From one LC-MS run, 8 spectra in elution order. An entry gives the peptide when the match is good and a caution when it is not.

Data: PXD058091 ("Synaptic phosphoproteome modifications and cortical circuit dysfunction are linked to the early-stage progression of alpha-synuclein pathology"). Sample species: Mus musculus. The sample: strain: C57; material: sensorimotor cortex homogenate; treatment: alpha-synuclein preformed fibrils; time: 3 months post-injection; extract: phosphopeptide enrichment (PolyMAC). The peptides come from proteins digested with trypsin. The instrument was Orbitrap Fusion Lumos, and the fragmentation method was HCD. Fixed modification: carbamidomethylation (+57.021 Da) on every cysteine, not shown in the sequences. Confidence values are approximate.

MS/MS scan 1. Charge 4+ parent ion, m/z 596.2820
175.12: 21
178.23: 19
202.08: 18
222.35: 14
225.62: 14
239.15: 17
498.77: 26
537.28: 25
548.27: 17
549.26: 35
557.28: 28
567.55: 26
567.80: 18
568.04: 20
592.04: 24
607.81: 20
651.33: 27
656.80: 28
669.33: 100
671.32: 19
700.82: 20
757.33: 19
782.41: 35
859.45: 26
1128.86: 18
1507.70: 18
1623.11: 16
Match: VRPNSDLSNSTGQS(+79.97)PHHKGQR
Match confidence: high, 90%
Mass error: +0.1 ppm; Protein's organism: Mus musculus
Peak annotations:
175.12: 21 y1
178.23: 19 unknown
202.08: 18 int NS
222.35: 14 unknown
225.62: 14 unknown
239.15: 17 b2-NH3
498.77: 26 unknown
537.28: 25 b5-NH3
548.27: 17 unknown
549.26: 35 unknown
557.28: 28 y10-H3PO4++
567.55: 26 unknown
567.80: 18 unknown
568.04: 20 unknown
592.04: 24 unknown
607.81: 20 y11-H3PO4++
651.33: 27 b6-H2O
656.80: 28 y11++
669.33: 100 b6
671.32: 19 unknown
700.82: 20 unknown
757.33: 19 y13++
782.41: 35 b7
859.45: 26 y7
1128.86: 18 unknown
1507.70: 18 unknown
1623.11: 16 unknown

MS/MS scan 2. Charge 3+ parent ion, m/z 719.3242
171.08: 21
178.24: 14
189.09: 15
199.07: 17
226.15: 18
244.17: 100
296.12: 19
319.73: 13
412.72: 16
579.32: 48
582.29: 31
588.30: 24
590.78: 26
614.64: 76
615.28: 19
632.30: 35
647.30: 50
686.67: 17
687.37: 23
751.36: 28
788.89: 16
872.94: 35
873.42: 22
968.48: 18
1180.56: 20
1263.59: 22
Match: ESPPAGQKT(+79.97)PDSGHVSQEPK
Match confidence: high, 90%
Mass error: -3.5 ppm; Protein's organism: Mus musculus
Peak annotations:
171.08: 21 unknown
178.24: 14 unknown
189.09: 15 a2
199.07: 17 b2-H2O
226.15: 18 y2-H2O
244.17: 100 y2
296.12: 19 b3-H2O
319.73: 13 unknown
412.72: 16 y7++
579.32: 48 int PPAGQK
582.29: 31 unknown
588.30: 24 y5
590.78: 26 y11++
614.64: 76 unknown
615.28: 19 unknown
632.30: 35 y12-H3PO4++
647.30: 50 y18+++
686.67: 17 prec-H3PO4+++
687.37: 23 y6
751.36: 28 unknown
788.89: 16 y15-H3PO4++
872.94: 35 y17-H3PO4++
873.42: 22 unknown
968.48: 18 y9
1180.56: 20 y11
1263.59: 22 y12-H3PO4

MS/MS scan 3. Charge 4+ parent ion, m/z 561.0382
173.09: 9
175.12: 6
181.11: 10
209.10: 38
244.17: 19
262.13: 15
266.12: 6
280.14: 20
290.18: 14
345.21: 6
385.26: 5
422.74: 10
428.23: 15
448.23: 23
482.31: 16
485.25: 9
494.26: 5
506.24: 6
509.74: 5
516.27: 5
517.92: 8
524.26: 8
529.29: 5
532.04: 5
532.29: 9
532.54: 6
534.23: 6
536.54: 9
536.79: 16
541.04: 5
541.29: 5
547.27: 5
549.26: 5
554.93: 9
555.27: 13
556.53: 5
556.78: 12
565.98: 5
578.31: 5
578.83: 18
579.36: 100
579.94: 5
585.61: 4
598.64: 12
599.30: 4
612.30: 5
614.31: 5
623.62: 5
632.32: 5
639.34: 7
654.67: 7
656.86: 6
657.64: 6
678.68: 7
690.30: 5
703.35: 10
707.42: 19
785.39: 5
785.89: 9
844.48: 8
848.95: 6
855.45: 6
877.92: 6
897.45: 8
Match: HAAPAPSAKSS(+79.97)PSKHQPPPIR
Match confidence: moderate, 70%
Other possibilities: HAAPAPSAKS(+79.97)SPSKHQPPPIR (very low, 25%)
Protein's organism: Mus musculus
Peak annotations for the leading candidate:
173.09: 9 unknown
175.12: 6 y1
181.11: 10 a2
209.10: 38 b2
244.17: 19 unknown
262.13: 15 b3-H2O
266.12: 6 int HQ
280.14: 20 b3
290.18: 14 y5++
345.21: 6 unknown
385.26: 5 y3
422.74: 10 y7++
428.23: 15 unknown
448.23: 23 b5
482.31: 16 y4
485.25: 9 unknown
494.26: 5 b11-H3PO4++
506.24: 6 unknown
509.74: 5 unknown
516.27: 5 unknown
517.92: 8 unknown
524.26: 8 unknown
529.29: 5 unknown
532.04: 5 unknown
532.29: 9 unknown
532.54: 6 unknown
534.23: 6 b11-H2O++
536.54: 9 prec-H3PO4++++
536.79: 16 prec-H3PO4++++ 13C
541.04: 5 unknown
541.29: 5 unknown
547.27: 5 unknown
549.26: 5 unknown
554.93: 9 b16+++
555.27: 13 b16+++ 13C
556.53: 5 prec-H2O++++
556.78: 12 prec-NH3++++
565.98: 5 unknown
578.31: 5 int PSKHQ
578.83: 18 y10++
579.36: 100 y5
579.94: 5 unknown
585.61: 4 unknown
598.64: 12 y16+++
599.30: 4 unknown
612.30: 5 unknown
614.31: 5 b7-H2O
623.62: 5 unknown
632.32: 5 b7
639.34: 7 unknown
654.67: 7 y18+++
656.86: 6 y12-H3PO4++
657.64: 6 unknown
678.68: 7 unknown
690.30: 5 unknown
703.35: 10 b8
707.42: 19 y6
785.39: 5 unknown
785.89: 9 unknown
844.48: 8 y7
848.95: 6 unknown
855.45: 6 unknown
877.92: 6 unknown
897.45: 8 y16++

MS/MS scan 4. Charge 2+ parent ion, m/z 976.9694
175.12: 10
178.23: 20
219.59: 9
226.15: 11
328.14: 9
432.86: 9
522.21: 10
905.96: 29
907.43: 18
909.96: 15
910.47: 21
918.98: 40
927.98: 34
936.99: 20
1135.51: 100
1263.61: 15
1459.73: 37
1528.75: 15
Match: KPTS(+79.97)PVKPMPQNTEYR
Match confidence: high, 85%
Mass error: +0.8 ppm; Protein's organism: Mus musculus
Peak annotations:
175.12: 10 y1
178.23: 20 unknown
219.59: 9 unknown
226.15: 11 b2
328.14: 9 unknown
432.86: 9 unknown
522.21: 10 unknown
905.96: 29 unknown
907.43: 18 y7
909.96: 15 unknown
910.47: 21 unknown
918.98: 40 unknown
927.98: 34 prec-H3PO4++
936.99: 20 unknown
1135.51: 100 y9
1263.61: 15 y10
1459.73: 37 y12
1528.75: 15 y13-H3PO4

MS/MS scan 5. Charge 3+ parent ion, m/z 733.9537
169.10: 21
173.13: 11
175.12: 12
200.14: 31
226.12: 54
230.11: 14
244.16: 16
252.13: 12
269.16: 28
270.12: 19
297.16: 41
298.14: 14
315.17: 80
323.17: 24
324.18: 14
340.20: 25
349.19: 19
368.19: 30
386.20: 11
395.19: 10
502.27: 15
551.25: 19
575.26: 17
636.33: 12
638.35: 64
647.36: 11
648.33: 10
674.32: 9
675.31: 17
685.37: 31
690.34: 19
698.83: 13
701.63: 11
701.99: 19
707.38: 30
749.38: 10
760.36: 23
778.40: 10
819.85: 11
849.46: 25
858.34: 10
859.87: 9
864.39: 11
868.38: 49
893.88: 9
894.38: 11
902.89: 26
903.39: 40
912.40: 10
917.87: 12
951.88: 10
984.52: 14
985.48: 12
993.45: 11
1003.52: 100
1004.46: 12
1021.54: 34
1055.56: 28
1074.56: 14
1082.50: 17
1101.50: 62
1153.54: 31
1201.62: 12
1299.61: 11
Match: AKS(+79.97)PSSDS(+79.97)WTCADASTGRR
Match confidence: low, 60%
Other possibilities: AKS(+79.97)PSSDSWT(+79.97)CADASTGRR (very low, 20%); AKS(+79.97)PSS(+79.97)DSWTCADASTGRR (very low, 5%)
Protein's organism: Mus musculus
Peak annotations for the leading candidate:
169.10: 21 unknown
173.13: 11 unknown
175.12: 12 y1
200.14: 31 b2
226.12: 54 unknown
230.11: 14 unknown
244.16: 16 unknown
252.13: 12 unknown
269.16: 28 b3-H3PO4
270.12: 19 unknown
297.16: 41 unknown
298.14: 14 unknown
315.17: 80 unknown
323.17: 24 unknown
324.18: 14 y6++
340.20: 25 unknown
349.19: 19 unknown
368.19: 30 unknown
386.20: 11 unknown
395.19: 10 unknown
502.27: 15 unknown
551.25: 19 unknown
575.26: 17 unknown
636.33: 12 unknown
638.35: 64 unknown
647.36: 11 y6
648.33: 10 unknown
674.32: 9 unknown
675.31: 17 y12-H3PO4++
685.37: 31 unknown
690.34: 19 unknown
698.83: 13 unknown
701.63: 11 unknown
701.99: 19 unknown
707.38: 30 unknown
749.38: 10 unknown
760.36: 23 unknown
778.40: 10 unknown
819.85: 11 y15-H3PO4++
849.46: 25 unknown
858.34: 10 unknown
859.87: 9 unknown
864.39: 11 unknown
868.38: 49 y16-H3PO4++
893.88: 9 unknown
894.38: 11 unknown
902.89: 26 unknown
903.39: 40 unknown
912.40: 10 unknown
917.87: 12 unknown
951.88: 10 y17-H3PO4++
984.52: 14 unknown
985.48: 12 unknown
993.45: 11 y9
1003.52: 100 unknown
1004.46: 12 unknown
1021.54: 34 unknown
1055.56: 28 unknown
1074.56: 14 unknown
1082.50: 17 unknown
1101.50: 62 unknown
1153.54: 31 unknown
1201.62: 12 unknown
1299.61: 11 unknown

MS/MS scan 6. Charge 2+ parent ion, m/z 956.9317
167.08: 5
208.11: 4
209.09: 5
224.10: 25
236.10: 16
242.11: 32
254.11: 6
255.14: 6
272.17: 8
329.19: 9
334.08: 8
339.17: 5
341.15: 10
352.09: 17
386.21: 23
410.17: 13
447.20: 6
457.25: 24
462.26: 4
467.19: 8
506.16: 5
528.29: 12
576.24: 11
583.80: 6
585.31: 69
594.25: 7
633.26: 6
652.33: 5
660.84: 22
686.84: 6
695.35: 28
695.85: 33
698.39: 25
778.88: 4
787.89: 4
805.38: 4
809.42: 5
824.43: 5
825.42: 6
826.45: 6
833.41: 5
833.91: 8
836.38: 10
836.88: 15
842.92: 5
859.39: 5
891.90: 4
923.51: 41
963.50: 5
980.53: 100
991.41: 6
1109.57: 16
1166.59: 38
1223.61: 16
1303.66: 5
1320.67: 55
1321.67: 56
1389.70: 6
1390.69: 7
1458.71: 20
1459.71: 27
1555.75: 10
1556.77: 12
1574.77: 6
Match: (+42.01)-AQPSS(+79.97)PGGEGPQLGAAGGPR
Match confidence: high, 95%
Other possibilities: (+42.01)-AQPS(+79.97)SPGGEGPQLGAAGGPR (very low, 5%)
Mass error: +0.6 ppm; Protein's organism: Mus musculus
Peak annotations for the leading candidate:
167.08: 5 unknown
208.11: 4 unknown
209.09: 5 unknown
224.10: 25 b2-H2O
236.10: 16 unknown
242.11: 32 b2
254.11: 6 unknown
255.14: 6 y2-NH3
272.17: 8 y2
329.19: 9 y3
334.08: 8 int PSS(+79.97)-H2O
339.17: 5 b3
341.15: 10 int PGGE
352.09: 17 int PSS(+79.97)
386.21: 23 y4
410.17: 13 unknown
447.20: 6 unknown
457.25: 24 y5
462.26: 4 y10++
467.19: 8 unknown
506.16: 5 int PSS(+79.97)PG
528.29: 12 y6
576.24: 11 unknown
583.80: 6 y13++
585.31: 69 y7
594.25: 7 unknown
633.26: 6 unknown
652.33: 5 unknown
660.84: 22 y15++
686.84: 6 unknown
695.35: 28 y16-H3PO4++
695.85: 33 y16-H3PO4++ 13C
698.39: 25 y8
778.88: 4 unknown
787.89: 4 unknown
805.38: 4 unknown
809.42: 5 y9-NH3
824.43: 5 unknown
825.42: 6 unknown
826.45: 6 y9
833.41: 5 unknown
833.91: 8 unknown
836.38: 10 y18++
836.88: 15 y18++ 13C
842.92: 5 unknown
859.39: 5 unknown
891.90: 4 y19-NH3++
923.51: 41 y10
963.50: 5 y11-NH3
980.53: 100 y11
991.41: 6 unknown
1109.57: 16 y12
1166.59: 38 y13
1223.61: 16 y14
1303.66: 5 unknown
1320.67: 55 y15
1321.67: 56 y15 13C
1389.70: 6 y16-H3PO4
1390.69: 7 y16-H3PO4 13C
1458.71: 20 unknown
1459.71: 27 unknown
1555.75: 10 unknown
1556.77: 12 unknown
1574.77: 6 unknown

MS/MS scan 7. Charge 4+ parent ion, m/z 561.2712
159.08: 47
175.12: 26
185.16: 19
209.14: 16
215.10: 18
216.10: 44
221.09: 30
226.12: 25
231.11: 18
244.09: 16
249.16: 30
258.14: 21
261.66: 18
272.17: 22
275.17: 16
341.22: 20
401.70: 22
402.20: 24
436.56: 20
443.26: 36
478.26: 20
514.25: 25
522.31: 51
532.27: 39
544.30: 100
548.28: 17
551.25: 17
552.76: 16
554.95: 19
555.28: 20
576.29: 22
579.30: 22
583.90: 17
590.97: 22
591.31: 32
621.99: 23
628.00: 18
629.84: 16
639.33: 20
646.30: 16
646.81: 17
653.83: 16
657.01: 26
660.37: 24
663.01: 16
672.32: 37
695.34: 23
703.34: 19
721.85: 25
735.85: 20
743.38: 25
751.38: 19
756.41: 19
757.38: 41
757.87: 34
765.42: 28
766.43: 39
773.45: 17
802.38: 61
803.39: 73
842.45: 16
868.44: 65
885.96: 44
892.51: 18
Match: SASQSS(+79.97)LDKLDQELKEQQK
Match confidence: moderate, 80%
Other possibilities: SASQS(+79.97)SLDKLDQELKEQQK (very low, 20%)
Protein's organism: Mus musculus
Peak annotations for the leading candidate:
159.08: 47 b2
175.12: 26 unknown
185.16: 19 unknown
209.14: 16 unknown
215.10: 18 unknown
216.10: 44 unknown
221.09: 30 unknown
226.12: 25 unknown
231.11: 18 unknown
244.09: 16 unknown
249.16: 30 unknown
258.14: 21 y2-NH3
261.66: 18 unknown
272.17: 22 unknown
275.17: 16 y2
341.22: 20 unknown
401.70: 22 unknown
402.20: 24 unknown
436.56: 20 unknown
443.26: 36 unknown
478.26: 20 unknown
514.25: 25 unknown
522.31: 51 unknown
532.27: 39 y4
544.30: 100 unknown
548.28: 17 unknown
551.25: 17 unknown
552.76: 16 unknown
554.95: 19 unknown
555.28: 20 unknown
576.29: 22 unknown
579.30: 22 unknown
583.90: 17 unknown
590.97: 22 unknown
591.31: 32 unknown
621.99: 23 unknown
628.00: 18 unknown
629.84: 16 y10++
639.33: 20 unknown
646.30: 16 unknown
646.81: 17 unknown
653.83: 16 unknown
657.01: 26 unknown
660.37: 24 y5
663.01: 16 unknown
672.32: 37 unknown
695.34: 23 y17+++
703.34: 19 unknown
721.85: 25 unknown
735.85: 20 unknown
743.38: 25 unknown
751.38: 19 y12++
756.41: 19 y6-NH3
757.38: 41 unknown
757.87: 34 unknown
765.42: 28 unknown
766.43: 39 unknown
773.45: 17 y6
802.38: 61 unknown
803.39: 73 unknown
842.45: 16 y14-H3PO4++
868.44: 65 unknown
885.96: 44 y15-H3PO4++
892.51: 18 unknown

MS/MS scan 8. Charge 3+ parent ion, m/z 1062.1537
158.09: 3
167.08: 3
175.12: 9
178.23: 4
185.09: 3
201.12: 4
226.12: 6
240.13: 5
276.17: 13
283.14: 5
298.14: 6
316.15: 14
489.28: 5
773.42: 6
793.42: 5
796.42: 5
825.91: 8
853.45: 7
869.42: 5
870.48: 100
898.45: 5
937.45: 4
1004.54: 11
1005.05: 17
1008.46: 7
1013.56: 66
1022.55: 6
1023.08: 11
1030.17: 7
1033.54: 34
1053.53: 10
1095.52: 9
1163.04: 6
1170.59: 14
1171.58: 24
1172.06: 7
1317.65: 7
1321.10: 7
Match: ISDLGNKTS(+79.97)PMSHSFANFHYPGVQNLSR
Match confidence: low, 60%
Other possibilities: ISDLGNKTSPMS(+79.97)HSFANFHYPGVQNLSR (very low, 10%); ISDLGNKT(+79.97)SPMSHSFANFHYPGVQNLSR (very low, 10%)
Protein's organism: Mus musculus
Peak annotations for the leading candidate:
158.09: 3 y1-NH3
167.08: 3 unknown
175.12: 9 y1
178.23: 4 unknown
185.09: 3 unknown
201.12: 4 b2
226.12: 6 unknown
240.13: 5 unknown
276.17: 13 unknown
283.14: 5 unknown
298.14: 6 b3-H2O
316.15: 14 b3
489.28: 5 y4
773.42: 6 y7
793.42: 5 unknown
796.42: 5 unknown
825.91: 8 unknown
853.45: 7 y8-NH3
869.42: 5 unknown
870.48: 100 y8
898.45: 5 b9-H3PO4
937.45: 4 y16++
1004.54: 11 unknown
1005.05: 17 unknown
1008.46: 7 unknown
1013.56: 66 unknown
1022.55: 6 unknown
1023.08: 11 unknown
1030.17: 7 unknown
1033.54: 34 y9
1053.53: 10 unknown
1095.52: 9 unknown
1163.04: 6 unknown
1170.59: 14 y10
1171.58: 24 unknown
1172.06: 7 unknown
1317.65: 7 y11
1321.10: 7 unknown